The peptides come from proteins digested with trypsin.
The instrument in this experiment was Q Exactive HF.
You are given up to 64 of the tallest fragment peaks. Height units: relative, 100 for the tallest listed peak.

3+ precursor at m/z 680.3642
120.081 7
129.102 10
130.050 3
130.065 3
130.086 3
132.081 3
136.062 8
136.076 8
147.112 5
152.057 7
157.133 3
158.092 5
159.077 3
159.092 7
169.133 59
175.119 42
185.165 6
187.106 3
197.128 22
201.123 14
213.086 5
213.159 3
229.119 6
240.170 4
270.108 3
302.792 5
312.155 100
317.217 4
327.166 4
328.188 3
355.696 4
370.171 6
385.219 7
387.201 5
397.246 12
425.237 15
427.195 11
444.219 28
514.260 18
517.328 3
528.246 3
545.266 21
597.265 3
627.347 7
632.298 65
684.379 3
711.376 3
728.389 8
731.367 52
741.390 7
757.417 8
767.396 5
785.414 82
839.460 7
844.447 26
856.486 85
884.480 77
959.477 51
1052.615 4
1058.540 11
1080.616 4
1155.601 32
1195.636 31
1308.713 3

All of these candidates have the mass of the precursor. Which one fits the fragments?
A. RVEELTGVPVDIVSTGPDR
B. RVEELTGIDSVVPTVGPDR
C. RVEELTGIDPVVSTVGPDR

Candidate A. b and y ions with a match: 18 for A, 9 for B and 10 for C.

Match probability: 99%
Ions assigned:
y1	175.119
y3	387.201
y4	444.219
y5	545.266
y6	632.298
y7	731.367
y8	844.447
y9	959.477
y10	1058.540
y11	1155.601
b3	385.219
b4	514.260
b5	627.347
b6	728.389
b7	785.414
b8	884.480
b11	1195.636
b12	1308.713
y1-17	158.092
y3-17	370.171
y4-17	427.195
y5-17	528.246
b2-17^2	120.081
b6-18^2	355.696
b7-18	767.396
a7	757.417
a8	856.486
int TG	159.077
int VP-28	169.133
int IV-28	185.165
int VS	187.106
int VP	197.128
int VE-28	201.123
int PD	213.086
int IV	213.159
int VE	229.119
int GPD	270.108
int PVD	312.155
int VDI	328.188
int PVDI	425.237